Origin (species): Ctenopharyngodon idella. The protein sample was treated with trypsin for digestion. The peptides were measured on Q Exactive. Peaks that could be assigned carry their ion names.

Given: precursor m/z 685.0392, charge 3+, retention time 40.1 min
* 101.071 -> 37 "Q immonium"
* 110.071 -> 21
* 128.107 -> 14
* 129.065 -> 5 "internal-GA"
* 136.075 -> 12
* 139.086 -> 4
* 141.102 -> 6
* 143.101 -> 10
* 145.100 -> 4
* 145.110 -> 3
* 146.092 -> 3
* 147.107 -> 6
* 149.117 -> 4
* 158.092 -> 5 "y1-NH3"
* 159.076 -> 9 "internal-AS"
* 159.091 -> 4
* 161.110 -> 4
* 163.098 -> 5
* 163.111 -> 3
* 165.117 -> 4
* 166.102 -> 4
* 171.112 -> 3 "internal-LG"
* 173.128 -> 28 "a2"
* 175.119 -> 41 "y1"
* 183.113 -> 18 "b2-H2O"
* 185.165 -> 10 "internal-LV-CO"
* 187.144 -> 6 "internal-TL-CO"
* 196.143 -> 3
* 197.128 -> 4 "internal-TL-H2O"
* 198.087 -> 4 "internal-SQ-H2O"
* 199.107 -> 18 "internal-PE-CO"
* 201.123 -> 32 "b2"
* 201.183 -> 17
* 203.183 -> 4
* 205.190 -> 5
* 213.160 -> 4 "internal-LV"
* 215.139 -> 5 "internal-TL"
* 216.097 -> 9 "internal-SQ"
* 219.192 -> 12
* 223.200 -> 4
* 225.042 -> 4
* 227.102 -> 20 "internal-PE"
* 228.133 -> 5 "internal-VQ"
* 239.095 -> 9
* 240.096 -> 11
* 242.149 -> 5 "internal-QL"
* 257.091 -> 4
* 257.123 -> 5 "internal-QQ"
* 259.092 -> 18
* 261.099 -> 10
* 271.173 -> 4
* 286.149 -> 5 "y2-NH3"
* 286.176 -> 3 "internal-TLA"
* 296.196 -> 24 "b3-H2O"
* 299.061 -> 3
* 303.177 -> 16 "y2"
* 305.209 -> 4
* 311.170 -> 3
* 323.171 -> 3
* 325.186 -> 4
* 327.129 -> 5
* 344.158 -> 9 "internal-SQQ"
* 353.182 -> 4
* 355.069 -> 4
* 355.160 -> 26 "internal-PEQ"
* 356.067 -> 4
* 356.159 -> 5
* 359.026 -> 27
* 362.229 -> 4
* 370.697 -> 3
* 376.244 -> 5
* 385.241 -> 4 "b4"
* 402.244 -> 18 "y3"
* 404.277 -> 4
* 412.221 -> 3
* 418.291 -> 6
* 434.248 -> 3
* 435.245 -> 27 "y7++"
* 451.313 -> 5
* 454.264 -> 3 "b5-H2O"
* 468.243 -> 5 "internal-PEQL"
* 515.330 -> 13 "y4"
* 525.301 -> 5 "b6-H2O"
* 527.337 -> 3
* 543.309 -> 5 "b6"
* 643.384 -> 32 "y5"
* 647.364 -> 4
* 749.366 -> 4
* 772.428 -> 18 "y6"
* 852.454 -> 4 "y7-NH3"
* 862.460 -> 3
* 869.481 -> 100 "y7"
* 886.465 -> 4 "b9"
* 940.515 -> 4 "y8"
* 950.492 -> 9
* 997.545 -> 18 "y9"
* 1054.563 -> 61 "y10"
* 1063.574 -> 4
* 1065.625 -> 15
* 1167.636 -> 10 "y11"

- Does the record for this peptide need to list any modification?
  None.

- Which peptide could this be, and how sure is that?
  VTLASASQQLGGAPEQLVQR (99%)

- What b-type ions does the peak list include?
  b2, b4, b6 and b9.

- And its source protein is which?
  Perilipin (A0A6G7QDF4), residues 263 to 282.

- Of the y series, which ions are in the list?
  y1, y2, y3, y4, y5, y6, y7, y8, y9, y10 and y11.